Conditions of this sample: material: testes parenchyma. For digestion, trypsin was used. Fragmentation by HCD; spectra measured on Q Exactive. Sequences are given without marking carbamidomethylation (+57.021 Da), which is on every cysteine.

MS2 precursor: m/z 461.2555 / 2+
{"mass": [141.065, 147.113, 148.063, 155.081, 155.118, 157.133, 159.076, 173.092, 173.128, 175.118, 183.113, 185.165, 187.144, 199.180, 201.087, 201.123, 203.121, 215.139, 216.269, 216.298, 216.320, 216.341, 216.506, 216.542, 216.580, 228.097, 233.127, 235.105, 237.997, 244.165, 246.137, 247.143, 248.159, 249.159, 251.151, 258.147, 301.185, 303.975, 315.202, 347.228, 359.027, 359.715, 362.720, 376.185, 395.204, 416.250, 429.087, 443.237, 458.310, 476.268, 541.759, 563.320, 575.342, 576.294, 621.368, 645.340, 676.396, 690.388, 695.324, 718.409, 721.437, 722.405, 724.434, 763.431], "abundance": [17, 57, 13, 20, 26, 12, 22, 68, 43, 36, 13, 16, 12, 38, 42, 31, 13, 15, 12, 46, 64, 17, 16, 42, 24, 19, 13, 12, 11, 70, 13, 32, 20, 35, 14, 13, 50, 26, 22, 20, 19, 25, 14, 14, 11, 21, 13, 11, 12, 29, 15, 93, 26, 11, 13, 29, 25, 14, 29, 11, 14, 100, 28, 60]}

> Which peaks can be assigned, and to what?
m/z 147.113: y1
m/z 244.165: y2
m/z 315.202: y3
m/z 416.250: y4
m/z 563.320: y5
m/z 676.396: y6
m/z 763.431: y7
m/z 159.076: b2
m/z 141.065: b2-H2O
m/z 228.097: b3-H2O

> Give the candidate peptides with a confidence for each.
GTSIFTAPK [0.99]

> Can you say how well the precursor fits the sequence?
Expected m/z 461.2556; deviation -0.3 ppm.

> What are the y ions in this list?
y1, y2, y3, y4, y5, y6 and y7.

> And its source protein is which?
Putative helicase MOV-10 (MOV10, Q0V8H6), residues 310 to 318.

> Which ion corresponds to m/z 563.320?
m/z: 563.320 | Ion: y5 | Description: the last 5 residues (FTAPK), charge 1+